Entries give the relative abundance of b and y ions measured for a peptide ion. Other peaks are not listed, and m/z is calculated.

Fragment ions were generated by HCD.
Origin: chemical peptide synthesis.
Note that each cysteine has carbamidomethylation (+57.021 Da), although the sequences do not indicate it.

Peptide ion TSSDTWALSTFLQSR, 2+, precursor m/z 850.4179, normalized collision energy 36
175.119 / 14 y1,
189.087 / 16 b2,
262.151 / 13 y2,
276.119 / 2 b3,
390.210 / 13 y3,
391.146 / 15 b4,
492.194 / 6 b5,
503.294 / 14 y4,
650.362 / 18 y5,
749.310 / 2 b7,
751.410 / 25 y6,
838.442 / 90 y7,
951.526 / 78 y8,
1022.563 / 100 y9,
1208.642 / 41 y10,
1309.690 / 9 y11,
1424.717 / 4 y12,
1511.749 / 3 y13

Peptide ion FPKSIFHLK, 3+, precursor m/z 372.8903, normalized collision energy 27
147.113 / 19 y1,
199.132 / 8 y3(2+),
245.128 / 10 b2,
260.197 / 22 y2,
272.666 / 9 y4(2+),
329.208 / 2 y5(2+),
372.724 / 7 y6(2+),
373.223 / 80 b3,
397.256 / 34 y3,
429.237 / 5 b7(2+),
436.771 / 31 y7(2+),
460.255 / 6 b4,
485.298 / 100 y8(2+),
544.324 / 33 y4,
573.340 / 9 b5,
657.408 / 8 y5,
720.408 / 4 b6,
744.440 / 74 y6,
872.535 / 15 y7

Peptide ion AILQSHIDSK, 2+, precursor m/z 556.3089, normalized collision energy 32
147.113 / 10 y1,
185.128 / 77 b2,
234.145 / 88 y2,
298.213 / 14 b3,
349.172 / 19 y3,
407.706 / 8 y7(2+),
426.271 / 2 b4,
462.256 / 15 y4,
464.248 / 68 y8(2+),
513.303 / 2 b5,
520.790 / 12 y9(2+),
599.315 / 20 y5,
650.362 / 8 b6,
686.347 / 72 y6,
763.446 / 7 b7,
814.405 / 46 y7,
878.473 / 35 b8,
927.489 / 100 y8,
965.505 / 2 b9,
1040.573 / 1 y9

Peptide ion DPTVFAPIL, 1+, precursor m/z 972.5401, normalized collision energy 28
314.135 / 12 b3,
342.239 / 42 y3,
413.203 / 18 b4,
560.271 / 35 b5,
560.344 / 5 y5,
631.309 / 100 b6,
728.361 / 4 b7,
841.445 / 4 b8

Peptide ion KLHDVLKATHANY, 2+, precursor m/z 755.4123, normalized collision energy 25
182.081 / 5 y1,
242.186 / 4 b2,
296.124 / 7 y2,
367.161 / 4 y3,
379.245 / 18 b3,
494.272 / 14 b4,
504.220 / 15 y4,
572.335 / 19 b10(2+),
593.341 / 14 b5,
605.268 / 6 y5,
607.854 / 66 b11(2+),
634.823 / 100 y11(2+),
664.875 / 52 b12(2+),
676.305 / 13 y6,
691.365 / 25 y12(2+),
706.425 / 15 b6,
804.400 / 13 y7,
834.520 / 8 b7,
905.557 / 6 b8,
917.484 / 16 y8,
1006.604 / 9 b9,
1016.552 / 10 y9,
1131.579 / 18 y10,
1143.663 / 6 b10,
1214.700 / 5 b11,
1268.638 / 8 y11

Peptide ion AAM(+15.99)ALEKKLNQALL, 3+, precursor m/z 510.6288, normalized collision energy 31
132.102 / 100 y1,
143.081 / 21 b2,
245.186 / 35 y2,
290.117 / 44 b3,
361.154 / 38 b4,
474.238 / 22 b5,
486.781 / 3 b9(2+),
543.802 / 3 b10(2+),
558.325 / 13 y5,
603.281 / 7 b6,
607.832 / 20 b11(2+),
643.350 / 51 b12(2+),
694.403 / 13 y12(2+),
699.892 / 23 b13(2+),
729.921 / 6 y13(2+),
731.376 / 4 b7,
799.504 / 2 y7,
859.471 / 3 b8,
972.555 / 4 b9,
1086.598 / 2 b10

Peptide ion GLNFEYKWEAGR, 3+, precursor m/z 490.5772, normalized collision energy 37
171.113 / 17 b2,
175.119 / 12 y1,
232.140 / 8 y2,
285.156 / 4 b3,
303.178 / 39 y3,
373.701 / 11 y6(2+),
432.224 / 41 b4,
455.233 / 7 y7(2+),
519.756 / 2 b8(2+),
593.288 / 5 y9(2+),
618.299 / 100 y5,
650.309 / 2 y10(2+),
746.394 / 33 y6,
909.458 / 34 y7,
1038.504 / 18 b8

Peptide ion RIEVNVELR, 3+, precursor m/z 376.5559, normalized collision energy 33
175.119 / 63 y1,
270.192 / 21 b2,
288.203 / 67 y2,
399.235 / 100 b3,
417.246 / 44 y3,
498.303 / 29 b4,
516.314 / 18 y4,
612.346 / 29 b5,
630.357 / 15 y5

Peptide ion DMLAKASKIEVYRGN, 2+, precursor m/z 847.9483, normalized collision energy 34
133.061 / 3 y1,
247.075 / 100 b2,
346.183 / 5 y3,
360.159 / 85 b3,
431.196 / 21 b4,
489.772 / 1 y8(2+),
509.247 / 12 y4,
533.288 / 2 y9(2+),
559.291 / 4 b5,
568.807 / 4 y10(2+),
608.315 / 19 y5,
630.328 / 28 b6,
632.854 / 30 y11(2+),
668.373 / 22 y12(2+),
717.360 / 7 b7,
724.915 / 14 y13(2+),
737.358 / 28 y6,
753.411 / 5 b13(2+),
781.922 / 8 b14(2+),
790.435 / 14 y14(2+),
845.455 / 3 b8,
850.442 / 38 y7,
958.539 / 4 b9,
978.537 / 19 y8,
1065.569 / 51 y9,
1087.582 / 3 b10,
1136.606 / 70 y10,
1186.650 / 2 b11,
1264.701 / 21 y11,
1335.738 / 13 y12,
1448.822 / 1 y13

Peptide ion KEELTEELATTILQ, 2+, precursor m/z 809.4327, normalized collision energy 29
147.076 / 82 y1,
258.145 / 2 b2,
260.160 / 100 y2,
373.245 / 4 y3,
430.206 / 3 b7(2+),
474.292 / 4 y4,
486.748 / 10 b8(2+),
500.271 / 5 b4,
522.266 / 19 b9(2+),
572.790 / 5 b10(2+),
575.340 / 3 y5,
601.319 / 7 b5,
623.314 / 3 b11(2+),
646.377 / 2 y6,
679.856 / 1 b12(2+),
730.362 / 6 b6,
736.398 / 1 b13(2+),
859.404 / 12 b7,
972.488 / 19 b8,
1043.526 / 19 b9,
1144.573 / 10 b10,
1245.621 / 18 b11,
1358.705 / 16 b12,
1471.789 / 7 b13

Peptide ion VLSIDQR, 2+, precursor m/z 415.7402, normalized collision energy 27
175.119 / 2 y1,
213.160 / 16 b2,
300.192 / 2 b3,
303.178 / 35 y2,
418.204 / 7 y3,
531.289 / 7 y4,
618.321 / 100 y5,
731.405 / 15 y6

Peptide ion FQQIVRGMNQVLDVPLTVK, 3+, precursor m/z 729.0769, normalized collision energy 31
147.113 / 18 y1,
246.181 / 14 y2,
276.134 / 85 b2,
347.229 / 26 y3,
404.193 / 30 b3,
517.277 / 8 b4,
537.779 / 5 b9(2+),
557.366 / 100 y5,
601.809 / 31 b10(2+),
616.345 / 2 b5,
656.434 / 45 y6,
771.461 / 56 y7,
772.446 / 22 b6,
785.443 / 17 y14(2+),
829.468 / 3 b7,
834.977 / 27 y15(2+),
884.545 / 84 y8,
891.519 / 43 y16(2+),
955.548 / 94 y17(2+),
960.508 / 12 b8,
983.614 / 23 y9,
1074.551 / 21 b9,
1202.610 / 15 b10,
1225.715 / 4 y11,
1301.678 / 5 b11

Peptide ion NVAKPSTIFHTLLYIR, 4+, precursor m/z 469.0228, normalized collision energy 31
175.119 / 19 y1,
214.119 / 12 b2,
226.137 / 4 y3(2+),
282.679 / 2 y4(2+),
288.203 / 21 y2,
392.569 / 1 y9(3+),
451.266 / 58 y3,
458.274 / 23 y7(2+),
487.614 / 14 y12(3+),
529.296 / 2 b14(3+),
530.312 / 8 y13(3+),
531.808 / 28 y8(2+),
553.991 / 3 y14(3+),
564.350 / 48 y4,
566.991 / 1 b15(3+),
587.014 / 1 y15(3+),
588.350 / 15 y9(2+),
638.874 / 16 y10(2+),
655.367 / 5 b12(2+),
677.434 / 32 y5,
682.390 / 19 y11(2+),
698.383 / 1 b7,
730.917 / 100 y12(2+),
778.482 / 55 y6,
794.964 / 2 y13(2+),
811.467 / 1 b8,
915.541 / 28 y7,
1062.609 / 26 y8,
1175.693 / 4 y9,
1276.741 / 2 y10,
1363.773 / 2 y11

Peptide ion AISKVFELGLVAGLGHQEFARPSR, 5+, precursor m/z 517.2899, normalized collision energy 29
175.119 / 4 y1,
185.128 / 12 b2,
359.204 / 4 y3,
367.209 / 5 y6(2+),
376.528 / 8 y9(3+),
395.535 / 11 y10(3+),
433.230 / 11 y11(3+),
452.237 / 42 y12(3+),
473.274 / 3 b9(2+),
475.916 / 92 y13(3+),
495.759 / 11 y8(2+),
499.324 / 3 b5,
508.939 / 65 y14(3+),
546.634 / 9 y15(3+),
564.289 / 19 y9(2+),
565.641 / 35 y16(3+),
574.330 / 3 b17(3+),
592.800 / 51 y10(2+),
603.336 / 8 y17(3+),
643.379 / 3 b13(2+),
646.392 / 8 b6,
649.342 / 15 y11(2+),
677.852 / 77 y12(2+),
695.373 / 5 y19(3+),
713.371 / 100 y13(2+),
728.396 / 5 y20(3+),
762.905 / 28 y14(2+),
775.435 / 31 b7,
819.447 / 6 y15(2+),
847.958 / 14 y16(2+),
888.519 / 3 b8,
904.500 / 6 y17(2+),
945.540 / 15 b9,
969.021 / 5 y18(2+),
1058.625 / 5 b10